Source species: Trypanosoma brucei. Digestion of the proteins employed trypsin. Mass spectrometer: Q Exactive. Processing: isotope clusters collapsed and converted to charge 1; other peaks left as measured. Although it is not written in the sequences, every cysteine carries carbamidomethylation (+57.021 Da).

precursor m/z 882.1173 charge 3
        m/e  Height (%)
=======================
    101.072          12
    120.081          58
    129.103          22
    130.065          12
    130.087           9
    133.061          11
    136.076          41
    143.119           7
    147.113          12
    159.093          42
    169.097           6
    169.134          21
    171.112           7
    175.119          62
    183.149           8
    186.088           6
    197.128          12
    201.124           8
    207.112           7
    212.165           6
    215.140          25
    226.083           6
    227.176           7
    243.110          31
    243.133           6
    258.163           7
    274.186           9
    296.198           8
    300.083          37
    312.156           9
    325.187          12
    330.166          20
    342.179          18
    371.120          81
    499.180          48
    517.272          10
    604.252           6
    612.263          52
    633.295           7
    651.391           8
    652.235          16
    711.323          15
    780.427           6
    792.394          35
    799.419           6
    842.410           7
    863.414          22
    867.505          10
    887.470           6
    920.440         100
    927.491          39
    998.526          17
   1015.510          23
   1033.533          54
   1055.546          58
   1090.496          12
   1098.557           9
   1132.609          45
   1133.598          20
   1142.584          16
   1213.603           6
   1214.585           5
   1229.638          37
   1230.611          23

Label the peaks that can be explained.
175.119  y1
274.186  y2
651.391  y5
780.427  y6
927.491  y7
998.526  y8
1055.546  y9
1142.584  y10
1229.638  y11
243.110  b2
342.179  b3
1090.496  b10
226.083  b2-NH3
312.156  internal TID-H2O
330.166  internal TID
101.072  immonium Q
120.081  immonium F
136.076  immonium Y

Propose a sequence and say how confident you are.
NQVTGTCTIDVLLSSGAFEYTLVR (confident, 99%)

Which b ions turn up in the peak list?
b2, b3 and b10.

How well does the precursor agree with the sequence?
The calculated m/z comes out at 882.1144, for an error of +3.3 ppm.

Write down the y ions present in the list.
y1, y2, y5, y6, y7, y8, y9, y10 and y11.